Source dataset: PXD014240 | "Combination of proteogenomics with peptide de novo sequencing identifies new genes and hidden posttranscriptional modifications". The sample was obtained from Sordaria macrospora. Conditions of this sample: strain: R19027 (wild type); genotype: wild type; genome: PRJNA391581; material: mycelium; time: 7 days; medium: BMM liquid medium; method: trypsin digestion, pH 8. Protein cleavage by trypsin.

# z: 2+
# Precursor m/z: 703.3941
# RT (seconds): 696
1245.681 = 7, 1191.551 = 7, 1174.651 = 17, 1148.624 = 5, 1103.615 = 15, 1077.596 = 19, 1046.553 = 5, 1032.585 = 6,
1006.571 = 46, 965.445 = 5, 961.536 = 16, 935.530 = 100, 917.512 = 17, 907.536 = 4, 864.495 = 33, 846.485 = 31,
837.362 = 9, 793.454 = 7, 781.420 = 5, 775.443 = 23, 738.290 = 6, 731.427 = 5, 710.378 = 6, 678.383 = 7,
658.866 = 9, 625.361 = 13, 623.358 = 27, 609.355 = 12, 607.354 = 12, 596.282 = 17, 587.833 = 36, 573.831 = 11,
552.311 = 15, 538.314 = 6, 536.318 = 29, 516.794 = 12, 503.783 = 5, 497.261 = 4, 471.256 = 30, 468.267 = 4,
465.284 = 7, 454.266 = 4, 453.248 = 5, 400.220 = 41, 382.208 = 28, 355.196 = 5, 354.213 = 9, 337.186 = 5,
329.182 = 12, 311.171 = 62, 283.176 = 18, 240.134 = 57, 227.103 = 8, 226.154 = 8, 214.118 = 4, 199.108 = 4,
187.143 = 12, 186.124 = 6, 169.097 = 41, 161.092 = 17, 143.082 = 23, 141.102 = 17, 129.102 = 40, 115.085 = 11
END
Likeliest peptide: KAEAPKPAAAPAAAAA
ID confidence: 0.99
Molecular formula: C62H104N18O19 | Calculated monoisotopic mass: 1404.7725 Da | Share of listed intensity explained: 77% | Cleavages seen: 11 of 15 | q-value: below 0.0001 | Protein match: Uncharacterized protein (SMACR_02671, A0A8S9A356) | Peptide ends: one end was not made by the enzyme | Residues whose order the peaks leave open: K1-E3, P5-K6, P7-A8
Assigned peaks: {"int. AP-CO": 141.102, "y2-H2O": 143.082, "y2": 161.092, "int. AP": 169.097, "y3-H2O": 214.118, "int. PK": 226.154, "int. PAA": 240.134, "b3-H2O": 311.171, "b3": 329.182, "b4-H2O": 382.208, "b4": 400.220, "int. PKPAA": 465.284, "b10++": 468.267, "y6": 471.256, "y12++": 503.783, "b11++": 516.794, "int. PKPAAA": 536.318, "b12++": 552.311, "b13++": 587.833, "b6-H2O": 607.354, "b14++": 623.358, "b6": 625.361, "b15++": 658.866, "b8-H2O": 775.443, "y10": 781.420, "b8": 793.454, "b9-H2O": 846.485, "b9": 864.495, "a10": 907.536, "b10-H2O": 917.512, "b10": 935.530, "y12": 1006.571, "b11": 1032.585, "y13": 1077.596, "b12": 1103.615, "b13": 1174.651, "b14": 1245.681}